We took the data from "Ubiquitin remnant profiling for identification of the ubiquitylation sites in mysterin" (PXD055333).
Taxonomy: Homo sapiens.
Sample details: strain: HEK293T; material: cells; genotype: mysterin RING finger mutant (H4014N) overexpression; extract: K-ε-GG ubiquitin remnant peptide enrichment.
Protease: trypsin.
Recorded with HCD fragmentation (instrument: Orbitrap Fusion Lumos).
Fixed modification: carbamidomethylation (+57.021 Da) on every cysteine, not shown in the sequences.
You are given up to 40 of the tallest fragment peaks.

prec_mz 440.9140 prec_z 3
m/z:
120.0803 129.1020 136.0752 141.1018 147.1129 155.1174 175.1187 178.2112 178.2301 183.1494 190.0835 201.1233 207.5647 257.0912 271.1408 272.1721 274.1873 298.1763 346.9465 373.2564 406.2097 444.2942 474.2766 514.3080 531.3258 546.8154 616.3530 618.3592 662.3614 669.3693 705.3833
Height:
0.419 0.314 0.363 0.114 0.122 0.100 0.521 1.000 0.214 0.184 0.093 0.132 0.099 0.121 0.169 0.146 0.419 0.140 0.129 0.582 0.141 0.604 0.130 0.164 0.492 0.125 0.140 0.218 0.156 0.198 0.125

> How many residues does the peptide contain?
11 amino acid residues.

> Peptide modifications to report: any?
Yes, this peptide carries a diglycine remnant of ubiquitin on K2.

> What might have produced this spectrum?
YK(gg)PLSSSAVVR
Confidence in the match: 99%
Next best: none in contention

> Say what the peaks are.
175.1187 = y(1), 274.1873 = y(2), 373.2564 = y(3), 444.2942 = y(4), 531.3258 = y(5), 618.3592 = y(6), 705.3833 = y(7), 406.2097 = b(2), 616.3530 = b(4), 201.1233 = int. LS, 298.1763 = int. PLS, 136.0752 = imm(Y)

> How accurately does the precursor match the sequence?
Expected m/z 440.9139; deviation +0.3 ppm.